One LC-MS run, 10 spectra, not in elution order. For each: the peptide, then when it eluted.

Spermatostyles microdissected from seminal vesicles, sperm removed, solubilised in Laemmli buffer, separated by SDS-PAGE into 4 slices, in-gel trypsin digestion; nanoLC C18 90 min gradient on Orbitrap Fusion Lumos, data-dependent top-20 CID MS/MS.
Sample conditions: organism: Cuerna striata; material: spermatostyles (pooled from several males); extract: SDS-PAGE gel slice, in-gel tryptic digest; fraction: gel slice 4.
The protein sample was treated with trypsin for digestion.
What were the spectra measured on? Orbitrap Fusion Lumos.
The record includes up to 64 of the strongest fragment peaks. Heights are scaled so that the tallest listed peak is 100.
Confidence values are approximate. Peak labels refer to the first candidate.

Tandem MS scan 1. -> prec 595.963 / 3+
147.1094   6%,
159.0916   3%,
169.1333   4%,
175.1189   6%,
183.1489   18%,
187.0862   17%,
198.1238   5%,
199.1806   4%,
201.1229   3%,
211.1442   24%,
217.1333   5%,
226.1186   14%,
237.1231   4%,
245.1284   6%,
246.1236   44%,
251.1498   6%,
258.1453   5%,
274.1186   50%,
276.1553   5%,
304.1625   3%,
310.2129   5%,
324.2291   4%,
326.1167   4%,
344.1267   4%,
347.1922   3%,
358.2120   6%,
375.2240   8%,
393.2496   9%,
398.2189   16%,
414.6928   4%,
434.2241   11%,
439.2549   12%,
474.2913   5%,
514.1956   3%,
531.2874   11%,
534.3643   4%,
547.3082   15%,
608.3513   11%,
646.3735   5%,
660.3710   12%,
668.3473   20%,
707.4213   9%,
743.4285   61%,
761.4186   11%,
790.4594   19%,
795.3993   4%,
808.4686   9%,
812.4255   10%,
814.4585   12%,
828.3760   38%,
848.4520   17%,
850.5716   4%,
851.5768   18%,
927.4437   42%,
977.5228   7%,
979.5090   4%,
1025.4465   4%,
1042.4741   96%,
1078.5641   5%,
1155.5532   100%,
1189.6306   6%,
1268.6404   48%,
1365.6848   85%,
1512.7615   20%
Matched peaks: 1155.5532 = y9 | 1042.4741 = y8 | 1365.6848 = y11 | 274.1186 = b2 | 1268.6404 = y10 | 246.1236 = a2 | 927.4437 = y7 | 828.3760 = y6 | 211.1442 = int. PL | 1512.7615 = y12 | 668.3473 = y5 | 183.1489 = int. PL-28 | 439.2549 = int. PLID | 531.2874 = y4 | 245.1284 = int. FP | 358.2120 = int. FPL | 175.1189 = y1 | 217.1333 = int. FP-28 | 324.2291 = int. PLI | 1025.4465 = y8-17 | 414.6928 = y6^2 | 159.0916 = imm. W | 304.1625 = y2
Best candidate: SWFPLIDVC(cam)HNIER
Probability correct: 99%
Looks chimeric with: IHFPLVTYAPVISAEK (3+, m/z 595.67): 251.1498 = b2 | 276.1553 = y2 | 347.1922 = y3 | 398.2189 = b3 | 434.2241 = y4 | 547.3082 = y5 | 608.3513 = b5 | 646.3735 = y6 | 707.4213 = b6 | 743.4285 = y7 | 808.4686 = b7 | 977.5228 = y9
Recorded at 96.3 min

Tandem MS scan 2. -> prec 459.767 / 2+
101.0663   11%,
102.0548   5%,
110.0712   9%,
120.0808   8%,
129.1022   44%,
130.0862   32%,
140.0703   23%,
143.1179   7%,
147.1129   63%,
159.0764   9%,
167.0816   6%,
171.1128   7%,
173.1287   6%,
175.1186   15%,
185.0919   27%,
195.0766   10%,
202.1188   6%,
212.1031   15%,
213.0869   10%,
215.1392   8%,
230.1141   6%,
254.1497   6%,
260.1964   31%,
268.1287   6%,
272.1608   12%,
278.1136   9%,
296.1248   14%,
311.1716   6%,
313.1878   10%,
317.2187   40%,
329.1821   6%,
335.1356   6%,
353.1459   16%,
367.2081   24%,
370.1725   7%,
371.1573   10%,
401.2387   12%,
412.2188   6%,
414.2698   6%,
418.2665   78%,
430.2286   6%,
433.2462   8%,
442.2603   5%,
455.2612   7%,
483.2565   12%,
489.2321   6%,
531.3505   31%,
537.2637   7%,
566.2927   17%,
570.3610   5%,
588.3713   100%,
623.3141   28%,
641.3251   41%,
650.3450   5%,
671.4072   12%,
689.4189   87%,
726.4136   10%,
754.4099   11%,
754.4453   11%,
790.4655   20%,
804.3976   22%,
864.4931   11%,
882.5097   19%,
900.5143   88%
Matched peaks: 588.3713 = y6 | 689.4189 = y7 | 418.2665 = y4 | 147.1129 = y1 | 129.1022 = y1-18 | 641.3251 = b7-18 | 317.2187 = y3 | 130.0862 = y1-17 | 260.1964 = y2 | 531.3505 = y5 | 790.4655 = y8 | 212.1031 = b2-18 | 272.1608 = int. TGL | 483.2565 = b5-18 | 671.4072 = y7-18 | 401.2387 = y4-17 | 754.4099 = b8-18 | 371.1573 = b4-17 | 213.0869 = b2-17 | 159.0764 = int. TG | 215.1392 = int. LT | 370.1725 = b4-18 | 171.1128 = int. GL | 143.1179 = int. GL-28 | 230.1141 = b2 | 254.1497 = int. TGL-18 | 202.1188 = a2 | 329.1821 = int. GLTG | 570.3610 = y6-18
Best candidate: QTTGLTGLK
Probability correct: 99%
Recorded at 43.1 min

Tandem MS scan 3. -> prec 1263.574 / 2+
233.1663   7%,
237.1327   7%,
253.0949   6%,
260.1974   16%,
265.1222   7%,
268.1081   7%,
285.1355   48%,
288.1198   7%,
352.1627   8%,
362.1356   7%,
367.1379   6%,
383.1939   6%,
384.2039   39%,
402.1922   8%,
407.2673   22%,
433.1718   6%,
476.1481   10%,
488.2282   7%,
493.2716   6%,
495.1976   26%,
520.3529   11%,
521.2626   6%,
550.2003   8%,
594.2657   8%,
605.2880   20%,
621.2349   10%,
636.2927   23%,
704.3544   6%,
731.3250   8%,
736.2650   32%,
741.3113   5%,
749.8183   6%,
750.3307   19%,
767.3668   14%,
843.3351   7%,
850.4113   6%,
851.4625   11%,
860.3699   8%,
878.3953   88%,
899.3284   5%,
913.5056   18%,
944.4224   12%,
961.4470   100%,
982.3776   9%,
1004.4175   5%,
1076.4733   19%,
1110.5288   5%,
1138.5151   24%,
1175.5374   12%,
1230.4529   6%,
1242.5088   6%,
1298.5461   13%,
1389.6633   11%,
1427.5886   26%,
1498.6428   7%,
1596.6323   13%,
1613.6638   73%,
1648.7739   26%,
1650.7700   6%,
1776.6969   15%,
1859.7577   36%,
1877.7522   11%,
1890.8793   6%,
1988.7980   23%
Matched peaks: 878.3953 = b7 | 1613.6638 = b13 | 285.1355 = b2 | 384.2039 = b3 | 1859.7577 = b15-18 | 736.2650 = int. PYC(cam)EAD | 1648.7739 = y13 | 1427.5886 = b11 | 495.1976 = int. HDNQ | 1138.5151 = b9 | 1988.7980 = b16-18 | 636.2927 = b5 | 407.2673 = y3 | 750.3307 = b6 | 913.5056 = y7 | 260.1974 = y2 | 1776.6969 = b14 | 767.3668 = y12-18^2 | 1596.6323 = b13-17 | 1298.5461 = b10 | 1877.7522 = b15 | 520.3529 = y4 | 476.1481 = int. C(cam)EAD | 621.2349 = int. PYC(cam)EA | 860.3699 = b7-18 | 550.2003 = int. PYC(cam)E | 352.1627 = int. VHD | 1498.6428 = b12 | 265.1222 = int. YT | 493.2716 = a4 | 253.0949 = int. HD | 367.1379 = int. HDN | 521.2626 = b4 | 749.8183 = b12^2 | 1890.8793 = y15 | 741.3113 = b12-17^2
Best candidate: FHVHDNQPYC(cam)EADYTELFLK
Probability correct: 99%
Looks chimeric with: IADTYATTADLTLVDPC(cam)VNQESK (2+, m/z 1263.11): 605.2880 = y5 | 961.4470 = y8 | 1076.4733 = y9 | 1175.5374 = y10
Recorded at 88.4 min

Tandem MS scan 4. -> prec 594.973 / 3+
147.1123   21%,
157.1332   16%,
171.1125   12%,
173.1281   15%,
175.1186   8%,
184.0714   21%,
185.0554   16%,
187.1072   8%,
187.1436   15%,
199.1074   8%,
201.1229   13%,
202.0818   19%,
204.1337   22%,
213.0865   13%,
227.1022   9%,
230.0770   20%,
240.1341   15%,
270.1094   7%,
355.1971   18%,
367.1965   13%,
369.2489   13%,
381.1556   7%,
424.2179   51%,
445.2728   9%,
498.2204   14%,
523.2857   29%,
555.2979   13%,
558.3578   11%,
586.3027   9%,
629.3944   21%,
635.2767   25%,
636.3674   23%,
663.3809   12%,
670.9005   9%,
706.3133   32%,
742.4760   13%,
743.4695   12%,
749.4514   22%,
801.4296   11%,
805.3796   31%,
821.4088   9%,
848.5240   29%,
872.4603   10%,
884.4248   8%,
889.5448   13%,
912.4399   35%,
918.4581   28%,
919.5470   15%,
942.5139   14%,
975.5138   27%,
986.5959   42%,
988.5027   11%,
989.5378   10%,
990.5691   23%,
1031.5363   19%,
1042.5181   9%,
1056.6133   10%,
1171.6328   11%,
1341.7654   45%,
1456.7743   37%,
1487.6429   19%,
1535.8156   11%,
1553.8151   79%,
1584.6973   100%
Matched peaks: 1553.8151 = y15 | 424.2179 = y4 | 1341.7654 = y13 | 1456.7743 = y14 | 523.2857 = y5 | 848.5240 = y8 | 635.2767 = int. PDGLDH | 636.3674 = y6 | 204.1337 = y2 | 749.4514 = y7 | 147.1123 = y1 | 230.0770 = b2 | 202.0818 = a2 | 919.5470 = y9 | 498.2204 = int. PDGLD | 367.1965 = y3 | 1535.8156 = y15-18 | 1171.6328 = y11 | 1056.6133 = y10 | 187.1072 = y2-17 | 270.1094 = int. PDG
Best candidate: NDPDGLDHAVLLVGYGK
Probability correct: 99%
Looks chimeric with: ALEKPEKPFLAILGGAK (3+, m/z 594.69): 445.2728 = y5 | 558.3578 = y6 | 629.3944 = y7 | 742.4760 = y8 | 889.5448 = y9 | 986.5959 = y10
Recorded at 81.3 min

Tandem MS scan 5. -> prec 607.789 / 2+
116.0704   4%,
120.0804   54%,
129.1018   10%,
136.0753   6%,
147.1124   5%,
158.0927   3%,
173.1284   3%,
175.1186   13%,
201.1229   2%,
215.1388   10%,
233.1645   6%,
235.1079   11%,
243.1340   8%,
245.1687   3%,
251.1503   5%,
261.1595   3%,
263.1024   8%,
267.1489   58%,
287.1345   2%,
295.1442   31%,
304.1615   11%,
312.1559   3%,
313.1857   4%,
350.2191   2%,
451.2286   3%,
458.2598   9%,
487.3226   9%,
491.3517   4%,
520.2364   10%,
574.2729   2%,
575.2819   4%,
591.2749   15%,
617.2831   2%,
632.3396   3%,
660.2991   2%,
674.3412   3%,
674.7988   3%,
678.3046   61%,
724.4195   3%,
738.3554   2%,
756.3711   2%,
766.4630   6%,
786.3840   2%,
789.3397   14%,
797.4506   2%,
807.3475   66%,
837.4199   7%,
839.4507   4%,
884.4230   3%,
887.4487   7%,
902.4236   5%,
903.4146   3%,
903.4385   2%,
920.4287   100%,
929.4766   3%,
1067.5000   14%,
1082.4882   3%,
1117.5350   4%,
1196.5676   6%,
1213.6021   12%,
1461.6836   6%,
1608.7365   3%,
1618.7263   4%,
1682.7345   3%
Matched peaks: 920.4287 = y8 | 807.3475 = y7 | 678.3046 = y6 | 267.1489 = a2 | 120.0804 = imm. F | 295.1442 = b2 | 591.2749 = y5 | 1067.5000 = y9 | 789.3397 = y7-18 | 175.1186 = y1 | 304.1615 = y2 | 520.2364 = y4 | 215.1388 = int. LE-28 | 243.1340 = int. LE | 233.1645 = int. FL-28 | 902.4236 = y8-18 | 261.1595 = int. FL | 158.0927 = y1-17 | 287.1345 = y2-17 | 660.2991 = y6-18
Best candidate: FFLESASEER
Probability correct: 99%
Recorded at 67.3 min

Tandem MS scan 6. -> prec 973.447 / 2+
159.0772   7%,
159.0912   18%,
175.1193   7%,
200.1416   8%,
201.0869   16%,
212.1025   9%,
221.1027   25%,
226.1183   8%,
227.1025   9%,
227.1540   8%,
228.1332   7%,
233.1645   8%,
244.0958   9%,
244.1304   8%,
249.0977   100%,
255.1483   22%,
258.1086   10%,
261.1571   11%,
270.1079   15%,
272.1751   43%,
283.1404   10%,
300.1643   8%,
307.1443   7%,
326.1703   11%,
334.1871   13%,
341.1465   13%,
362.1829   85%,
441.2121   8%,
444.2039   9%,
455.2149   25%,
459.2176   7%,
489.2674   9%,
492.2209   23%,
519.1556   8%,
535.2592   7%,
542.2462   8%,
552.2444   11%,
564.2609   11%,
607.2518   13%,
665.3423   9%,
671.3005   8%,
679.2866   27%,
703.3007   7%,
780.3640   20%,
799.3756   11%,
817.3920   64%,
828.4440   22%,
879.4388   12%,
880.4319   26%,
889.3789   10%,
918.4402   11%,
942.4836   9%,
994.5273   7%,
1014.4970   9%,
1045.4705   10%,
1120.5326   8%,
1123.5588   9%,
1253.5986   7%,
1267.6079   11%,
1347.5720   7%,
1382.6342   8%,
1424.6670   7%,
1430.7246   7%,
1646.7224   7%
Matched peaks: 249.0977 = b2 | 362.1829 = b3 | 817.3920 = y7 | 679.2866 = b6 | 221.1027 = a2 | 492.2209 = y4 | 607.2518 = y5 | 334.1871 = a3 | 799.3756 = y7-18 | 918.4402 = y8 | 564.2609 = b5 | 1267.6079 = y11 | 326.1703 = int. PLD | 1382.6342 = y12 | 542.2462 = int. PLDSE | 1120.5326 = y10 | 703.3007 = y6-17
Best candidate: (pyro)-QHIMADFTTTPLDSEEK
Probability correct: 99%
Recorded at 86.5 min

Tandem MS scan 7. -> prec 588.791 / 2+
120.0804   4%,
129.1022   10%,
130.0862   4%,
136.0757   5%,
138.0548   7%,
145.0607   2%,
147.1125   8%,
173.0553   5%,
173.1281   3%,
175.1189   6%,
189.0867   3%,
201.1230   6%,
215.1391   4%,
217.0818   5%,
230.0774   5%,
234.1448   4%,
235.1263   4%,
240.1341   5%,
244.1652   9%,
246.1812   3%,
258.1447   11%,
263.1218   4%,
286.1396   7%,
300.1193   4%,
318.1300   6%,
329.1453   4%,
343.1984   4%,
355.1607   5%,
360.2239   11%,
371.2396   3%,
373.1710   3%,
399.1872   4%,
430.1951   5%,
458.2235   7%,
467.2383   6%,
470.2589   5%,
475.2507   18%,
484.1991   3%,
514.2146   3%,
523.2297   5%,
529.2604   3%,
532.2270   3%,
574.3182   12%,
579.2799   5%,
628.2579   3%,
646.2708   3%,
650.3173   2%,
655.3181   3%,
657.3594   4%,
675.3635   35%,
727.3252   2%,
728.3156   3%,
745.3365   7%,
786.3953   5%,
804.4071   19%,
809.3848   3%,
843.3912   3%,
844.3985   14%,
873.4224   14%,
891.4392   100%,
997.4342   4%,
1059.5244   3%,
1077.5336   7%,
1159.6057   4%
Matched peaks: 891.4392 = y8 | 675.3635 = y6 | 804.4071 = y7 | 475.2507 = y4 | 873.4224 = y8-18 | 574.3182 = y5 | 258.1447 = a3 | 360.2239 = y3 | 129.1022 = y1-18 | 147.1125 = y1 | 286.1396 = b3 | 458.2235 = y4-17 | 318.1300 = int. SET | 201.1230 = int. IS | 217.0818 = int. SE | 786.3953 = y7-18 | 230.0774 = int. DN | 173.0553 = b2 | 430.1951 = int. TVDN | 355.1607 = b4-18 | 657.3594 = y6-18 | 300.1193 = int. SET-18 | 130.0862 = y1-17 | 343.1984 = y3-17 | 329.1453 = int. VDN | 373.1710 = b4 | 189.0867 = int. SE-28 | 173.1281 = int. IS-28 | 246.1812 = y2 | 484.1991 = b5-18 | 145.0607 = a2
Best candidate: DGISETVDNVK
Probability correct: 99%
Recorded at 53.9 min

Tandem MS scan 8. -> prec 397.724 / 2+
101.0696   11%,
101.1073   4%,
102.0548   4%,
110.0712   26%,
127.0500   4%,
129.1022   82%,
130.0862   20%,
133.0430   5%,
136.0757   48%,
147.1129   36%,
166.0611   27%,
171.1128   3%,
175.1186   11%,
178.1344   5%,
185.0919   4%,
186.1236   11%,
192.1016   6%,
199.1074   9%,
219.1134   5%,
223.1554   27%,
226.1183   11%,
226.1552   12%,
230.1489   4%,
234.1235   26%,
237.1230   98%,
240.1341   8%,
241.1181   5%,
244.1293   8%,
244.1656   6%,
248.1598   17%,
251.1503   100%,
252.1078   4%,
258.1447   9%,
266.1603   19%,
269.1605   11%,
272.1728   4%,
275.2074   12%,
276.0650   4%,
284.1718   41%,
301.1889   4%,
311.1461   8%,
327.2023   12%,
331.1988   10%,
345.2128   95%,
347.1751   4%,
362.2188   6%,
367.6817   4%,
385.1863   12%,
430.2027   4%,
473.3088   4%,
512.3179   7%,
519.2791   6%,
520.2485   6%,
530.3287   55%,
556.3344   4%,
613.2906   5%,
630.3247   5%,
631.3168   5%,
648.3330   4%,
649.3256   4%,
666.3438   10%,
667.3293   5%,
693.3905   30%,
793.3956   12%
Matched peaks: 237.1230 = a2 | 345.2128 = y3 | 129.1022 = y1-18 | 530.3287 = y5 | 136.0757 = imm. Y | 147.1129 = y1 | 693.3905 = y6 | 130.0862 = y1-17 | 248.1598 = y2 | 226.1552 = int. KP | 327.2023 = y3-18 | 186.1236 = int. GK | 199.1074 = int. PT | 512.3179 = y5-18 | 630.3247 = b6-18 | 101.1073 = imm. K | 230.1489 = y2-18 | 648.3330 = b6 | 473.3088 = y4 | 171.1128 = int. PT-28
Best candidate: TYGKPTK
Probability correct: 99%
Recorded at 18.3 min

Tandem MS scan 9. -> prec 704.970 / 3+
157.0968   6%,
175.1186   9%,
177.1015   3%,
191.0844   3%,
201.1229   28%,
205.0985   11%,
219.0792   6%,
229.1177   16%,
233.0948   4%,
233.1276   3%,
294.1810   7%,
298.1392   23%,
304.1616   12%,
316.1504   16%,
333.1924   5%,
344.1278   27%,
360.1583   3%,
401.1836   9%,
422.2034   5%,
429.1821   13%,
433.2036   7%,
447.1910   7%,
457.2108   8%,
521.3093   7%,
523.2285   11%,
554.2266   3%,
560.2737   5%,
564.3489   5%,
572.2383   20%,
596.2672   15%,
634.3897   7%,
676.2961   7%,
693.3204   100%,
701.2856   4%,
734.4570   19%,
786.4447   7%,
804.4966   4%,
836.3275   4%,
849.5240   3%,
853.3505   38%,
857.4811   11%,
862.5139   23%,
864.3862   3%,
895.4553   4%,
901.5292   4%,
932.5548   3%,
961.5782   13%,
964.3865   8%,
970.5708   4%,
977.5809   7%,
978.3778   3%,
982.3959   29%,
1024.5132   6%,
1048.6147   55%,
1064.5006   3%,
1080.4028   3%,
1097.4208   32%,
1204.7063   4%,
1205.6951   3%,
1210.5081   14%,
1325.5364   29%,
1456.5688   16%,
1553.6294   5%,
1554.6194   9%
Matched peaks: 693.3204 = y5 | 853.3505 = y6 | 1097.4208 = y8 | 982.3959 = y7 | 1325.5364 = y10 | 201.1229 = a2 | 344.1278 = int. PMD | 298.1392 = b3-18 | 572.2383 = int. PMDLD | 316.1504 = b3 | 229.1177 = b2 | 1456.5688 = y11 | 596.2672 = y4 | 1210.5081 = y9 | 429.1821 = b4-18 | 304.1616 = y2 | 1554.6194 = y12 iso1 | 175.1186 = y1 | 457.2108 = int. LPMD | 964.3865 = y7-18 | 433.2036 = y3 | 676.2961 = y5-17 | 447.1910 = b4 | 219.0792 = int. SM | 1553.6294 = y12 | 560.2737 = b5 | 836.3275 = y6-17 | 701.2856 = int. PMDLDE | 191.0844 = int. SM-28 | 1080.4028 = y8-17 | 360.1583 = int. MDL
Best candidate: DLSMLPMDLDEC(cam)PYEER
Probability correct: 99%
Recorded at 103.4 min

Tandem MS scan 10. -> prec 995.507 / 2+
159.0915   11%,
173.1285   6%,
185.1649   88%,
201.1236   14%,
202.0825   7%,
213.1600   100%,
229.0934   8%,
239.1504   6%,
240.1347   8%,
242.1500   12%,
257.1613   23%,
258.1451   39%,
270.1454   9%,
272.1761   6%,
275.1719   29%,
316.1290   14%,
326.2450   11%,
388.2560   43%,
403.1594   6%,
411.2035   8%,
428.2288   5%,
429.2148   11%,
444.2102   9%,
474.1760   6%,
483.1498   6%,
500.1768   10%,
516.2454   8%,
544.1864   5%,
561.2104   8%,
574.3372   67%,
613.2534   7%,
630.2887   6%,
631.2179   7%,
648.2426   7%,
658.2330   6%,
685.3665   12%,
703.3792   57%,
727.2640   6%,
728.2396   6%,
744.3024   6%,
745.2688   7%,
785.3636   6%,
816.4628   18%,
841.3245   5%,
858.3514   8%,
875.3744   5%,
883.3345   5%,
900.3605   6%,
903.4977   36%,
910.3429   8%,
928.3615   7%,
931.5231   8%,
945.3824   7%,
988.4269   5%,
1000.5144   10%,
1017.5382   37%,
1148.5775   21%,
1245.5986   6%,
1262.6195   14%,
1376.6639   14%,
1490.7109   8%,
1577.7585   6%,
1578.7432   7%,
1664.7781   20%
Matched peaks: 213.1600 = b2 | 185.1649 = a2 | 574.3372 = y4 | 703.3792 = y5 | 388.2560 = y3 | 258.1451 = y2-17 | 1017.5382 = y8 | 903.4977 = y7 | 275.1719 = y2 | 257.1613 = y2-18 | 1148.5775 = y9 | 1664.7781 = y14 | 816.4628 = y6 | 201.1236 = int. IS | 316.1290 = int. EW | 1376.6639 = y11 | 1262.6195 = y10 | 685.3665 = y5-18 | 242.1500 = int. LQ | 429.2148 = int. IEW | 159.0915 = imm. W | 326.2450 = b3 | 1000.5144 = y8-17 | 444.2102 = int. NSIE | 1490.7109 = y12 | 229.0934 = int. NN | 411.2035 = int. IEW-18 | 516.2454 = int. SIEW | 202.0825 = int. SN | 474.1760 = int. NNNM | 1245.5986 = y10-17 | 173.1285 = int. IS-28 | 403.1594 = int. SSNN | 428.2288 = int. WLQ
Best candidate: IVISSNNNMNSIEWLQK
Probability correct: 99%
Recorded at 86.0 min